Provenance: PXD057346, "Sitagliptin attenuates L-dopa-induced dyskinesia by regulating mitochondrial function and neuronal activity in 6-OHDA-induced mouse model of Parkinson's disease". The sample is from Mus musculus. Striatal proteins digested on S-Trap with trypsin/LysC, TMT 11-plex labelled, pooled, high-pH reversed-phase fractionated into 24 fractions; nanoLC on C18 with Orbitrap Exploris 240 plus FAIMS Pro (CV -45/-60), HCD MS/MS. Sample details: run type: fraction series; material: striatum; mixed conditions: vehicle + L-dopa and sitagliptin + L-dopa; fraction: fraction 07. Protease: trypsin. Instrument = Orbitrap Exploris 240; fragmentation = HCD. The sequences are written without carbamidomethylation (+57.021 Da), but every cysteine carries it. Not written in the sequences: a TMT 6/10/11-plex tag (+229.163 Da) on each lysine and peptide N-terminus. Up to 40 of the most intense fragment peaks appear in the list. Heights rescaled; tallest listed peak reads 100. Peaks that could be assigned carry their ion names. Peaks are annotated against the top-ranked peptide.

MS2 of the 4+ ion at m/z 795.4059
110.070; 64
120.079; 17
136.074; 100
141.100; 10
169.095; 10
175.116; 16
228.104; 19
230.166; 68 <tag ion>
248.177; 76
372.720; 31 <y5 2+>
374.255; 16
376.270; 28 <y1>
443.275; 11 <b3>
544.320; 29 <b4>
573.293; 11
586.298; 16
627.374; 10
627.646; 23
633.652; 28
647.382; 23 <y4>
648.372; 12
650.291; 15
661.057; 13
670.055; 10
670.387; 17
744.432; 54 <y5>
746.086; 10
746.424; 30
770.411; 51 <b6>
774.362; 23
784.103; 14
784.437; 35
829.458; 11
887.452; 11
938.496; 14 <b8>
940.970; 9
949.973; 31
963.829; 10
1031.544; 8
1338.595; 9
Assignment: AAATPEPAVAQPDSTALEGATGQAPPSSK
Estimated probability: 90%
PTMs: only the fixed ones
Elemental formula: C131[13C]8H226N34[15N]2O48
Bond coverage: 7 of 28
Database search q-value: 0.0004
Taxon: Mus musculus
Observed mass: 3177.594 Da